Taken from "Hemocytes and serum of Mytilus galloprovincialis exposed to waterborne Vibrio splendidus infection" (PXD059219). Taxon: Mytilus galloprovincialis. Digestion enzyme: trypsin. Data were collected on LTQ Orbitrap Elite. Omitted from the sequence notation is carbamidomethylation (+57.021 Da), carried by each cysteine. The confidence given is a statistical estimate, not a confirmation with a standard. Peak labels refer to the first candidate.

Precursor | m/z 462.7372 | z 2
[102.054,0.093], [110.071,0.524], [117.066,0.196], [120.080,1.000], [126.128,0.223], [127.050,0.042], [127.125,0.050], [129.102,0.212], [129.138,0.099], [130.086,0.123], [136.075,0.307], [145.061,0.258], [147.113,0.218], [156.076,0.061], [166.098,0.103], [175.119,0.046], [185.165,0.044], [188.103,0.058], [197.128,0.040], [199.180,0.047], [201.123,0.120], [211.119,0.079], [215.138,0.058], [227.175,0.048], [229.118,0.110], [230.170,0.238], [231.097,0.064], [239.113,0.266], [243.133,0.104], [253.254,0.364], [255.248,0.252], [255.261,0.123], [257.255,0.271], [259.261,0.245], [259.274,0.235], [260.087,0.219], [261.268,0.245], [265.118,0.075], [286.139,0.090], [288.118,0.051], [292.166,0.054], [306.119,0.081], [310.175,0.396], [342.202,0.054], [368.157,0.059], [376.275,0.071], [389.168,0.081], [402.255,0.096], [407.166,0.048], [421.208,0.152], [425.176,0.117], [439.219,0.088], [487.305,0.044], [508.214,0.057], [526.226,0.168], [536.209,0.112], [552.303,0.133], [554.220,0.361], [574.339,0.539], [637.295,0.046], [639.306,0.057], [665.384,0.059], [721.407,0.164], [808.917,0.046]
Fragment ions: 147.113 -> y1 | 310.175 -> y2 | 439.219 -> y3 | 552.303 -> y4 | 665.384 -> y5 | 145.061 -> b2 | 260.087 -> b3 | 129.102 -> y1-H2O | 130.086 -> y1-NH3 | 292.166 -> y2-H2O | 421.208 -> y3-H2O | 127.050 -> b2-H2O | 117.066 -> a2 | 286.139 -> int(GDL) | 342.202 -> int(DLL) | 102.054 -> Imm-E | 136.075 -> Imm-Y
Candidate: SGDLLEYK
Posterior probability: 0.99
Other candidates: -
Formula: C41H65N9O15; Precursor mass error: -0.2 ppm; Intensity explained: 27%; Bond coverage: 6 of 7; From protein: Talin (MGAL_10B081162, A0A8B6F0P5); Position in protein: 79-86; Taxon: Mytilus galloprovincialis; Neutral mass: 923.460 Da; Order not shown by the fragments: S1-G2